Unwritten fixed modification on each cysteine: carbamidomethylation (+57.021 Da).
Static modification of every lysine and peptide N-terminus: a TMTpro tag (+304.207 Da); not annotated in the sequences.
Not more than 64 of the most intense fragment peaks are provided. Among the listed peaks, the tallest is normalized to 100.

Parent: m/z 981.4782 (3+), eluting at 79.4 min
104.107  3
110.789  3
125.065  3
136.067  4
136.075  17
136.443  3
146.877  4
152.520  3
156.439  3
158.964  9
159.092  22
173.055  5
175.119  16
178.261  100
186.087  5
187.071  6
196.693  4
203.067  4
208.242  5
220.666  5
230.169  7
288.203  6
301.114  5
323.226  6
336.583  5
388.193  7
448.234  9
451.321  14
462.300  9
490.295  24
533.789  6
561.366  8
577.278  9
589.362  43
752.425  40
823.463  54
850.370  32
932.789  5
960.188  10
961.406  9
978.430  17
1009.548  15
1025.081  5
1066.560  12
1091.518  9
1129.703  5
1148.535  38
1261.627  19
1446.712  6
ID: GQVYAWGLDSDGQLGLQGSEECIR
Conf.: 99%
Chemical formula: C120[13C]7H197N33[15N]2O43S | Theoretical neutral mass: 2941.4201 Da | Precursor error: -2.5 ppm | Explained intensity: 66% | Bond coverage: 16 of 23 | Source protein: Probable E3 ubiquitin-protein ligase HERC4 (Herc4, Q6PAV2) | Protein's organism: Mus musculus
Peak labels: {"823.463": "b5", "589.362": "b3", "752.425": "b4", "1148.535": "y10", "850.370": "y7", "490.295": "b2", "159.092": "imm. W", "1261.627": "y11", "978.430": "y8", "136.075": "imm. Y", "175.119": "y1", "1009.548": "b6", "1066.560": "b7", "448.234": "y3", "577.278": "y4", "462.300": "a2", "961.406": "y8-NH3", "1091.518": "y9", "561.366": "a3", "288.203": "y2", "1446.712": "y13", "301.114": "internal DGQ", "186.087": "internal GQ", "173.055": "internal DG", "203.067": "internal DS"}

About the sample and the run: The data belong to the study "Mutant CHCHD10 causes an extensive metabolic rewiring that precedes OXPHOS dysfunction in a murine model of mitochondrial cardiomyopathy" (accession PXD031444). organism=Mus musculus. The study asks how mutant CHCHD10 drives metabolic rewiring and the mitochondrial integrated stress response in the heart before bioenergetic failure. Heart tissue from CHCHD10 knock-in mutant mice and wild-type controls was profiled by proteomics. The sample: material: heart. Protein cleavage by trypsin. Spectra were recorded on Orbitrap Fusion Lumos using HCD fragmentation.